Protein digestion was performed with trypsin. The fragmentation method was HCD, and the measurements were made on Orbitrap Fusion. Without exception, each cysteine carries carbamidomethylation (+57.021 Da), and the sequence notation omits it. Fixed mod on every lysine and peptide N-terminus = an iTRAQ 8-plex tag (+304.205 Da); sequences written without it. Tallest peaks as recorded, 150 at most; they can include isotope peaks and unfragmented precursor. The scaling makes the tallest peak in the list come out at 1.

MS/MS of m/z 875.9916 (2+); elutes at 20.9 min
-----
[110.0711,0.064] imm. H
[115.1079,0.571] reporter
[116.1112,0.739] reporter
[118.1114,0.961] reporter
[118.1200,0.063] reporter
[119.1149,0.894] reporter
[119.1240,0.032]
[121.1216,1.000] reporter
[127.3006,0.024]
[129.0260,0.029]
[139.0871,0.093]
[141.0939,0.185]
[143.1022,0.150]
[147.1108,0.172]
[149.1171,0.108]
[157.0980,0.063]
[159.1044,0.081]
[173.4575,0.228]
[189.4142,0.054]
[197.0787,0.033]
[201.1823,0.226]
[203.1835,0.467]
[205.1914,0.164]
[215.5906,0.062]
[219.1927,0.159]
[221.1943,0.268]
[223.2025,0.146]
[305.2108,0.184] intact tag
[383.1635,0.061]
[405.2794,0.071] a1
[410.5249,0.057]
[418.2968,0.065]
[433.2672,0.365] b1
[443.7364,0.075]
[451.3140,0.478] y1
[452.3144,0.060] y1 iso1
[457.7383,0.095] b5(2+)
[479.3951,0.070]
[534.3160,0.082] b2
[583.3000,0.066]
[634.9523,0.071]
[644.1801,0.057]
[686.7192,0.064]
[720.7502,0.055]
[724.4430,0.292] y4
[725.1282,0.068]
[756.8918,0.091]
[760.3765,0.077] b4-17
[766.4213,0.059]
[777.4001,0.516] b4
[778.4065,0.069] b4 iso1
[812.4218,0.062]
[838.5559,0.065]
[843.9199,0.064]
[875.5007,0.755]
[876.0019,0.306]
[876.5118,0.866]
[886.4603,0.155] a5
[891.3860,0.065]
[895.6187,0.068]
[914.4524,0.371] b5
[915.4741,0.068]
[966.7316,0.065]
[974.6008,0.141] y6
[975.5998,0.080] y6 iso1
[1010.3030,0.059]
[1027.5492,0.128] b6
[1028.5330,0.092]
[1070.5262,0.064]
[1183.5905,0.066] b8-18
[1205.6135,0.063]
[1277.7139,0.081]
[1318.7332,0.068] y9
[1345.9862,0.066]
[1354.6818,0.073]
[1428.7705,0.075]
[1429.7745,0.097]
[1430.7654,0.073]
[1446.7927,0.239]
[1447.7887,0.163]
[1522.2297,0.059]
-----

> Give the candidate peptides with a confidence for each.
#1 QTQDHISSVK, fairly high

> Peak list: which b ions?
b1, b2, b4, b5 and b6.